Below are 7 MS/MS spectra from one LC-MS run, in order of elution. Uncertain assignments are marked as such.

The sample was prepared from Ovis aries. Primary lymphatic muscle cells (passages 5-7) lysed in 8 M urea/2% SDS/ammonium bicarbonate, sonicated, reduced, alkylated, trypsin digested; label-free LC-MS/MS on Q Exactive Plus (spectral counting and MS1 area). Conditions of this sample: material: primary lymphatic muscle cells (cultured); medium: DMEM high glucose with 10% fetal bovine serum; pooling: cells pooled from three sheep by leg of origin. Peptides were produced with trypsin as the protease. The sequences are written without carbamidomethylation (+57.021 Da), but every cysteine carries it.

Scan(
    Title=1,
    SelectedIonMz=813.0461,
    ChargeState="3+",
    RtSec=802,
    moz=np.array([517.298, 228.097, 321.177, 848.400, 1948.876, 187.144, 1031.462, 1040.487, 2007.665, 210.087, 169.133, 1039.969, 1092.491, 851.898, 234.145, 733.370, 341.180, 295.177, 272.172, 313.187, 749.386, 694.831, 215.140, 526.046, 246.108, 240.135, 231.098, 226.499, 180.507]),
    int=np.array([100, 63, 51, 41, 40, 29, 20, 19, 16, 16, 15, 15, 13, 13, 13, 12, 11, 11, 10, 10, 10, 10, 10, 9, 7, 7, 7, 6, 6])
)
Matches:
1. GSTIETEQKEDKNEDSEPVSSK 0.90
Elemental formula: C98H161N27O45
Annotation:
187.144: int TI-CO
215.140: int TI
228.097: b3-H2O
231.098: int ET
234.145: y2
246.108: b3
321.177: y3
341.180: b4-H2O
517.298: y5
733.370: y7
848.400: y8
851.898: y15-NH3++
1031.462: y18-NH3++
1039.969: y18++

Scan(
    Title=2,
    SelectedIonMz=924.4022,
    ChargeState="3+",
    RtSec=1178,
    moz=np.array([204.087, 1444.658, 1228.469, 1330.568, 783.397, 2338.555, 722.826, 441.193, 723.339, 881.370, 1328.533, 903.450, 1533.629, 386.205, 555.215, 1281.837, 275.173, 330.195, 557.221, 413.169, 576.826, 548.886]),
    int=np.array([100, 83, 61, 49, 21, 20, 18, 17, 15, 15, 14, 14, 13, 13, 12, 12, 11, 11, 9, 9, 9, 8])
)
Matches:
1. GSSDHAESENVDVPAEDEGKEGAGEQK 0.60
Annotation:
275.173: y2
386.205: y3-H2O
413.169: int PAED
555.215: b6
557.221: b11++
722.826: y14++
903.450: y9
1228.469: b12
1330.568: y13-NH3
1444.658: y14

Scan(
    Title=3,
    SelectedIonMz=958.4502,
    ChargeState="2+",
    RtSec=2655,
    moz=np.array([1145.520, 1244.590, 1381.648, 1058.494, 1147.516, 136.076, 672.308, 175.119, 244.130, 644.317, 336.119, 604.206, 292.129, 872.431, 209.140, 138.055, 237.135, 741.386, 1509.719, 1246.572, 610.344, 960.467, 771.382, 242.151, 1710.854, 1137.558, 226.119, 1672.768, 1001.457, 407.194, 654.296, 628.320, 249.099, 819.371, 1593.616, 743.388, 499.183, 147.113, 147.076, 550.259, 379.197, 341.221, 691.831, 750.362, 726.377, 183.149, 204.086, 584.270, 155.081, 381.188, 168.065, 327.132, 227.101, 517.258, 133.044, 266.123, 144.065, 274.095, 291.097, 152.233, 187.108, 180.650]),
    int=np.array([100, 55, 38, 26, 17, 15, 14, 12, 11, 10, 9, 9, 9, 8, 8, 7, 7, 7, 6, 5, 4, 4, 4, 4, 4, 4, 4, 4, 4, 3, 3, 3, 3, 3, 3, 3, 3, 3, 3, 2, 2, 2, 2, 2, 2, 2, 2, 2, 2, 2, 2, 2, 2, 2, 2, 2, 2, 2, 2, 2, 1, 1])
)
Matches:
1. SGVYQHVSGEMMGGHAIR 0.99
Elemental formula: C80H126N26O25S2
Annotation:
136.076: immonium Y
175.119: y1
187.108: int VS
209.140: int HV-CO
226.119: b3-H2O
237.135: int HV
244.130: b3
266.123: int QH
292.129: int YQ
379.197: a4
381.188: int HVSG
407.194: b4
610.344: y6
644.317: a6
654.296: b6-H2O
672.308: b6
741.386: y7
743.388: a7
771.382: b7
872.431: y8
1001.457: y9
1058.494: y10
1145.520: y11
1244.590: y12
1381.648: y13
1509.719: y14
1672.768: y15

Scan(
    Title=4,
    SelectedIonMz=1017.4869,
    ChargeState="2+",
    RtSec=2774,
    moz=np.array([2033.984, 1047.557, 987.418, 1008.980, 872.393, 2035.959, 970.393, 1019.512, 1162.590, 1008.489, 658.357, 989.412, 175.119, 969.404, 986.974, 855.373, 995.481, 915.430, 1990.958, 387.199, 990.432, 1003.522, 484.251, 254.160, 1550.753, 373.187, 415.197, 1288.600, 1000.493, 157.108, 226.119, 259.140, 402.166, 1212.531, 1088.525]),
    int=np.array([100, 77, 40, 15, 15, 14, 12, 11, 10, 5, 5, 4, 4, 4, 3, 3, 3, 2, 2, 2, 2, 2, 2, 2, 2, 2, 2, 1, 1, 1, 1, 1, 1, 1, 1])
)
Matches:
1. RPTEICDDPQFITGGATR 0.90
Elemental formula: C85H136N26O30S
Annotation:
157.108: y1-H2O
175.119: y1
226.119: int PQ
254.160: b2
259.140: y2-NH3
373.187: int PQF
387.199: y4-NH3
484.251: b4
658.357: y7-NH3
855.373: b7-NH3
872.393: b7
969.404: b8-H2O
970.393: b8-NH3
987.418: b8
1008.489: precursor-H2O++
1008.980: precursor-NH3++
1047.557: y10
1162.590: y11
1212.531: b10

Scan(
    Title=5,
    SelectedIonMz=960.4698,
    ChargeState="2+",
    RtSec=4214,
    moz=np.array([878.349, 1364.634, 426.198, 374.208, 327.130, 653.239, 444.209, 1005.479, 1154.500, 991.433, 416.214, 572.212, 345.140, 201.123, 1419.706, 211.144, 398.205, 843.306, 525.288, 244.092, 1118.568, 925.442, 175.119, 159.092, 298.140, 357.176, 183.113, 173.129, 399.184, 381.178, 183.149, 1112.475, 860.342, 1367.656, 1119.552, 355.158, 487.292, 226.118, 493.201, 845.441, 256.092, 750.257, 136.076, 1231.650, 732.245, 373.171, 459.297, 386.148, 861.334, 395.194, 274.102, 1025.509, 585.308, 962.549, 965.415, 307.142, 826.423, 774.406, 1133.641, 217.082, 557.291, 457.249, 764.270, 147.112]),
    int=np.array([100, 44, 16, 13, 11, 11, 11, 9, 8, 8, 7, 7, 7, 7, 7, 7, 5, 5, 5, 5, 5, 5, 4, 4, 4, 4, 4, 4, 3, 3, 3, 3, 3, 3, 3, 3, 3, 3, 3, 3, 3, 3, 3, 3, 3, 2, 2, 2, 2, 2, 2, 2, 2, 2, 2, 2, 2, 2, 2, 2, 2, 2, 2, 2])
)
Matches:
1. GVESQGMLLCASLEGVNR 0.90
Elemental formula: C78H134N24O28S2
Annotation:
175.119: y1
355.158: b4-H2O
373.171: b4
774.406: y7
845.441: y8
1005.479: y9
1118.568: y10
1231.650: y11
1419.706: y13
Probable co-eluting peptide: AGDTVIPLYIPQCGECK, 2+, precursor 960.96. Ions: y1 147.112, b3 244.092, y2 307.142, b4 345.140, b5 444.209, b6 557.291, y5 653.239, y7 878.349, y8 991.433, y9 1154.500, y11 1364.634

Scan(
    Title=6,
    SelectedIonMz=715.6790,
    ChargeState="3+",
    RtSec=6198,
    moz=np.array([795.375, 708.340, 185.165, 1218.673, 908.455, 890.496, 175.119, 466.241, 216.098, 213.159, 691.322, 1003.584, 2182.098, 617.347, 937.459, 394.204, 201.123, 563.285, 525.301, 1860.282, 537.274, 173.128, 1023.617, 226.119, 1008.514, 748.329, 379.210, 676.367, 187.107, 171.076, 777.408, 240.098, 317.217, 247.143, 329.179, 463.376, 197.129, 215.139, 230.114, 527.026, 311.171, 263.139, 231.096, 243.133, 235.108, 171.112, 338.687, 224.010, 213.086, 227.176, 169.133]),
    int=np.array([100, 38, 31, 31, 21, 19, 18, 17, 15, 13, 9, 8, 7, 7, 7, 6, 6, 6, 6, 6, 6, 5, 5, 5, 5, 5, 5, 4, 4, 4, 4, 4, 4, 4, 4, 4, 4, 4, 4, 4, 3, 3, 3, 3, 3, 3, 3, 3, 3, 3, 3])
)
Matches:
1. AGTLSITEFADMLSGNASGFR 0.90
Elemental formula: C92H145N25O32S
Annotation:
173.128: int LS-CO
175.119: y1
197.129: int TL-H2O
201.123: int LS
213.086: int TE-H2O
215.139: int TL
216.098: int ASG
230.114: b3
231.096: int TE
379.210: y3
466.241: y4
525.301: b6-H2O
537.274: y5
691.322: y7-NH3
708.340: y7
795.375: y8
908.455: y9

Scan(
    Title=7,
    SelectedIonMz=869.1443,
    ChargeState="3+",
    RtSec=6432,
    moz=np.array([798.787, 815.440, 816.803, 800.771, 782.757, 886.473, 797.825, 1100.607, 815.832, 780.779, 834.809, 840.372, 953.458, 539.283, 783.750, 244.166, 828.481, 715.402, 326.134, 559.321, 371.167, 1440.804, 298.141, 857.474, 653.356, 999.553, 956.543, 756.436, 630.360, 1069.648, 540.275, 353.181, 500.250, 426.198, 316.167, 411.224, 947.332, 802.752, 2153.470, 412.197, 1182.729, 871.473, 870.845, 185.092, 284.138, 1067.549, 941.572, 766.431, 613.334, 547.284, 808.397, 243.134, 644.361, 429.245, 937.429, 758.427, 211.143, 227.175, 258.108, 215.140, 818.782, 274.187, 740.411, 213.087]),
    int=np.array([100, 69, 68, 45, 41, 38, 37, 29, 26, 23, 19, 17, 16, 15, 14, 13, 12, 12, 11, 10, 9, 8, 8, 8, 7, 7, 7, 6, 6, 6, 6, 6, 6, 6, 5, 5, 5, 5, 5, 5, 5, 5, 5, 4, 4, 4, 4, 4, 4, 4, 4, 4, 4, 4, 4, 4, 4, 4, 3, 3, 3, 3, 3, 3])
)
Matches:
1. NADPAELELIVPSPAFILAAESLPK 0.90
Elemental formula: C120H193N27O37
Annotation:
244.166: y2
644.361: y6
715.402: y7
828.481: y8
840.372: b8
941.572: y9
953.458: b9
1440.804: y14